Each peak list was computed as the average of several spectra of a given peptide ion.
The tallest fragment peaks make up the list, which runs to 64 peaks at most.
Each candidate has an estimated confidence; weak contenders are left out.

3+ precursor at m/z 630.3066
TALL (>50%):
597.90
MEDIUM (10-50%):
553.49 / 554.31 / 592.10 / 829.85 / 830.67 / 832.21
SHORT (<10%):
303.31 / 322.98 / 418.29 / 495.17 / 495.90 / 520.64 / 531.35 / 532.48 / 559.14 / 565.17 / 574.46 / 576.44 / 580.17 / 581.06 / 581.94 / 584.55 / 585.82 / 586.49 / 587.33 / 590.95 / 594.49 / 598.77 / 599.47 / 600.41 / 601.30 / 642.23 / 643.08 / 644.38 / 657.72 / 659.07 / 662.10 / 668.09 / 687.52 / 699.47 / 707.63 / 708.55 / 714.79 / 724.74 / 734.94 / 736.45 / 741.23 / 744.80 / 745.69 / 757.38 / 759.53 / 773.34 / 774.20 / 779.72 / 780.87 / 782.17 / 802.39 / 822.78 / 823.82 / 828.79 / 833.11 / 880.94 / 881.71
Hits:
* KSQLFT(ph)DTEDLLDRK (90%)
* KSQLFTDT(ph)EDLLDRK (5%)
Elemental formula: C78H130N21O31P
Calculated monoisotopic mass: 1887.8979 Da
Matched intensity: 44%
Bond coverage: 4 of 14
Matched peaks (top candidate): y2 = 303.31, y8^2 = 495.17, y4 = 531.35, y10-H3PO4^2 = 594.49, p-H3PO4^3 = 597.90, y11-H3PO4^2 = 668.09, b13-H3PO4^2 = 744.80, y14-H3PO4^2 = 832.21, y14^2 = 880.94

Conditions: The sample derives from Plasmodium falciparum. Peptides were fragmented with CID. Low-resolution MS/MS; allow 0.5 m/z on fragment masses.